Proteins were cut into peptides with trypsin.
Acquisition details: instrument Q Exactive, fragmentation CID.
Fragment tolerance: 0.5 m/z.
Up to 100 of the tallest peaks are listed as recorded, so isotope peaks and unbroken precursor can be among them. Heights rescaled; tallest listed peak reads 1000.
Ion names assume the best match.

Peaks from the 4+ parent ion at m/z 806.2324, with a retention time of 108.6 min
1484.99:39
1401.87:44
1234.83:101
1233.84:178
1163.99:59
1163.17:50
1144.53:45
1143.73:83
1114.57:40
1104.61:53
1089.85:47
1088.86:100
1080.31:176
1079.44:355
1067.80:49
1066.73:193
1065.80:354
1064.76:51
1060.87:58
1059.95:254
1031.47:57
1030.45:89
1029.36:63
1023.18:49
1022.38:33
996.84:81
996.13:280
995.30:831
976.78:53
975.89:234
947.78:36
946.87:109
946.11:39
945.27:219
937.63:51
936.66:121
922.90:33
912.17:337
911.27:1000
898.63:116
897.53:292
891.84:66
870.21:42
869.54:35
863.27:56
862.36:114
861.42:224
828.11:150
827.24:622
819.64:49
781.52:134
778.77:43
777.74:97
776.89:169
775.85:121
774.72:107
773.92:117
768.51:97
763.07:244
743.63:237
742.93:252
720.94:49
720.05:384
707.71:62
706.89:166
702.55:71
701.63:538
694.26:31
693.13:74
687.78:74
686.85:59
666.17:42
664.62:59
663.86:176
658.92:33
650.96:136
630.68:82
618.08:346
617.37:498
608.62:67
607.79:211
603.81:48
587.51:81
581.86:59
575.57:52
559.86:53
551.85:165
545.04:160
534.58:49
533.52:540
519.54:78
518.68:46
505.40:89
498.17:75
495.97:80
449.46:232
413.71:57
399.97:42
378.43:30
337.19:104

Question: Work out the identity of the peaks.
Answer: y2 +EK(+229.16) (505.40), y5 +PK(+229.16)E (1088.86), y5 2+ (545.04), y8 +PAK(+100.02) (1484.99), y8 2+ (742.93), y10 2+ +PA (827.24), y12 2+ +PA (911.27), y12 3+ (607.79), y13 2+ +A (946.87), y14 2+ +P (995.30), y14 3+ (663.86), y15 2+ +A (1030.45), y16 2+ +P (1079.44), y16 3+ (720.05), y18 2+ +PA (1163.17), b1 +(+229.16)-K(+229.16) (587.51), b3 2+ +PA (378.43), b5 +AA (897.53), b5 2+ (449.46), b7 +PA (1065.80), b7 2+ (533.52), b9 +PA (1233.84), b11 +PA (1401.87), b11 2+ (701.63), b9 2+ or y3-NH3 (617.37), b5 M+1 (898.63), b7 M+1 (1066.73), y5 M+1 (1089.85), b9 M+1 (1234.83)

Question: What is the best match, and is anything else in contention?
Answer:
* (+229.16)-K(+229.16)PAAAPAPAPAPAPAPAK(+100.02)PK(+229.16)EEK(+229.16), 90%

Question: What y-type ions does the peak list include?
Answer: y2, y5, y8, y10, y12, y13, y14, y15, y16 and y18.

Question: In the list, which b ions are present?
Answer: b1, b3, b5, b7, b9 and b11.